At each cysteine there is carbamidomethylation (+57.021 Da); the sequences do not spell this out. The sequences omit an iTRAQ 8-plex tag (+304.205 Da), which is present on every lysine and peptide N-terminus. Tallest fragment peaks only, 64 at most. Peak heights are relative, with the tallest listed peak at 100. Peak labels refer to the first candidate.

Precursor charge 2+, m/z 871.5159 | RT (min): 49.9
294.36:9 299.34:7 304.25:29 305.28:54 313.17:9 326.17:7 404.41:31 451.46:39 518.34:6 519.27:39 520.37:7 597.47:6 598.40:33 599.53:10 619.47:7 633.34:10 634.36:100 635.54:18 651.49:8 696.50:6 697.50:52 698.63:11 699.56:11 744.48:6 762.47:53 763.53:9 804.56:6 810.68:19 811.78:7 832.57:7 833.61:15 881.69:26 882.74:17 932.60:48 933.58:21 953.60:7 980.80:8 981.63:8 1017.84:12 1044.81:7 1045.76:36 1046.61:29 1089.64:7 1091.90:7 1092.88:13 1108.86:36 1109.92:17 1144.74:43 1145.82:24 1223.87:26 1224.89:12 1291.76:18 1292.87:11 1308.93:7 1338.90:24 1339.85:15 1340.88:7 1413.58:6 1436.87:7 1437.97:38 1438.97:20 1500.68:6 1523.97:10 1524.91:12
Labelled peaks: 451.46 y_1 +K, 598.40 y_2 +F, 697.50 y_3 +V, 810.68 y_4 +I, 881.69 y_5 +A, 980.80 y_6 +V, 1108.86 y_7 +Q, 1223.87 y_8 +D, 1338.90 y_9 +D, 404.41 b_1 +V, 519.27 b_2 +D, 634.36 b_3 +D, 762.47 b_4 +Q, 932.60 b_6 +VA, 1045.76 b_7 +I, 1144.74 b_8 +V, 1291.76 b_9 +F, 1091.90 y_7-NH3, 744.48 b_4-H2O, 833.61 a_5, 520.37 b_2 iso1, 599.53 y_2 iso1, 635.54 b_3 iso1, 698.63 y_3 iso1, 763.53 b_4 iso1, 811.78 y_4 iso1, 882.74 y_5 iso1, 933.58 b_6 iso1, 1046.61 b_7 iso1, 1109.92 y_7 iso1, 1145.82 b_8 iso1, 1224.89 y_8 iso1, 1292.87 b_9 iso1, 1339.85 y_9 iso1
Putative peptide: VDDQVAIVFK (99%)
Calculated monoisotopic mass: 1741.0235 Da
Explained intensity: 71%
Backbone bonds with an ion: 9 of 9
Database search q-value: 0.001
Source protein: Serine/threonine-protein phosphatase 2A activator (Ptpa, A0ABK0L0P6)
Location: 174-183
Observed mass: 1741.017 Da
Residues the ladder does not order: none

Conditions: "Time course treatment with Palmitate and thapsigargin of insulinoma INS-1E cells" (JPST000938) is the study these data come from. Sampled organism(s): Rattus rattus. Proteins digested, iTRAQ 8-plex labelled, pooled, fractionated by liquid chromatography (fractions each run separately), analysed by LC-MS/MS on LTQ Orbitrap Velos. Recorded for this sample: material: INS-1E insulinoma cells; strain: INS-1E. Proteolysis: trypsin. Spectra were acquired by CID fragmentation; the instrument was LTQ Orbitrap Velos. Expect fragment mass errors of up to 0.5 m/z.